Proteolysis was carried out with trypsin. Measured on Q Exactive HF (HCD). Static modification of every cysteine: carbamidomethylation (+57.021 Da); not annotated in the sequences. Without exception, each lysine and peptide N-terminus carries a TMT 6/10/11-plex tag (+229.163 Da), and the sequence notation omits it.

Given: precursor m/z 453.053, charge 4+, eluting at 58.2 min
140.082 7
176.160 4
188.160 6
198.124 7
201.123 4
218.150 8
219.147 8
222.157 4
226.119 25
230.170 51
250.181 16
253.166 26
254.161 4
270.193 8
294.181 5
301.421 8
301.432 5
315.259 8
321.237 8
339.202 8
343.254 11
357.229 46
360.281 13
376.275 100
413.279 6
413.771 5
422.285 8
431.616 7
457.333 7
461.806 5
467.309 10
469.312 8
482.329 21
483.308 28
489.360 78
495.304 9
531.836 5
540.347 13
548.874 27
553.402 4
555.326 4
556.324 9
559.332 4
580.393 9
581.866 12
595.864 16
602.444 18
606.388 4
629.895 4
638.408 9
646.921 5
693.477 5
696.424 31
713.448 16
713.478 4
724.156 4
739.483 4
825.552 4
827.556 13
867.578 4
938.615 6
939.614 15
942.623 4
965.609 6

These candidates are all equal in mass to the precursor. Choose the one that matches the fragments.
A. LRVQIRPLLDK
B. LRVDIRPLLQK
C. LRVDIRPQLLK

C, i.e. LRVDIRPQLLK. Counting the matched b and y ions gives 4 for A, 10 for B and 12 for C.

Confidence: confident
Peak labels:
- y1+, 376.275
- y2+, 489.360
- y3+, 602.444
- y5+, 827.556
- y7++, 548.874
- y8++, 606.388
- b1+, 343.254
- b2++, 250.181
- b4+, 713.448
- b4++, 357.229
- b5++, 413.771
- b7++, 540.347
- y4-NH3+, 713.478
- y9-H2O++, 646.921
- b2-NH3+, 482.329
- b4-NH3+, 696.424
- b6-NH3+, 965.609
- b6-NH3++, 483.308
- b7-NH3++, 531.836
- b8-NH3++, 595.864
- a1+, 315.259
- internal PQ-CO, 198.124
- internal PQ, 226.119
- internal RP, 254.161
- internal IR, 270.193
- internal PQL, 339.202
- internal IRPQ, 495.304
- cleaved tag, 230.170